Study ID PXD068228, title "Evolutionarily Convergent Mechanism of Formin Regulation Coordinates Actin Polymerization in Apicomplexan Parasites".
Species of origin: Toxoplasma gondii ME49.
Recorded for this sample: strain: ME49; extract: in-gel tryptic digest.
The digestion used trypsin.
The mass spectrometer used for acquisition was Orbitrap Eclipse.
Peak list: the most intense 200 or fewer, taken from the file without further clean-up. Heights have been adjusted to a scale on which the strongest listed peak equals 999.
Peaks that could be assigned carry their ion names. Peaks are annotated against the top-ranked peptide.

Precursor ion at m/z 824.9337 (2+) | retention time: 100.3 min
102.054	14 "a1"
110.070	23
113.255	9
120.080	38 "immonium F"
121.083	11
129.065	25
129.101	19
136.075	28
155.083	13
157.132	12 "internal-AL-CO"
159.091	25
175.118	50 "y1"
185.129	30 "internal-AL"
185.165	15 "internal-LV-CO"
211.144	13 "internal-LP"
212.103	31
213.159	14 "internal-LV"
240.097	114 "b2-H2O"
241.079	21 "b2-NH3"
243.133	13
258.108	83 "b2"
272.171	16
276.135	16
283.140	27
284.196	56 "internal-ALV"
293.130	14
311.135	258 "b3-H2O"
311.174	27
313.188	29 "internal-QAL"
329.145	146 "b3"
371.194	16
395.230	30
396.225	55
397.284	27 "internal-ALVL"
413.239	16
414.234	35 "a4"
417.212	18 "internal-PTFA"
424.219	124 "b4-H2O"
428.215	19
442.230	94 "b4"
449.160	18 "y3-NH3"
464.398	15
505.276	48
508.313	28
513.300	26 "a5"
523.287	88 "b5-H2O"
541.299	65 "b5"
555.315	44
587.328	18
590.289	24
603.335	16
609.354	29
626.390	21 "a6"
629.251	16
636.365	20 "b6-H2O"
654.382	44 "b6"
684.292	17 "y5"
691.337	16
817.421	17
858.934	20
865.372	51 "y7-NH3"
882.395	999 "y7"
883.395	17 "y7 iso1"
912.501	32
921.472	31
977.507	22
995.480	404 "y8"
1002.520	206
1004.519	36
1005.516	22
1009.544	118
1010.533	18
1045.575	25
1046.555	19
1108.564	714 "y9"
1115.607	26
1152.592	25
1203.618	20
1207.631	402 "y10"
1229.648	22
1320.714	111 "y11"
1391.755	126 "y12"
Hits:
#1 EQALVLLPTFAC[Carbamidomethyl]MR | high
Calculated monoisotopic mass: 1647.8477 Da | Bond coverage: 8 of 13 | Protein: Protein SEY1 homolog (TGME49_314970, S8G2I6) | Residues: 638-651 | Measured neutral mass: 1647.853 Da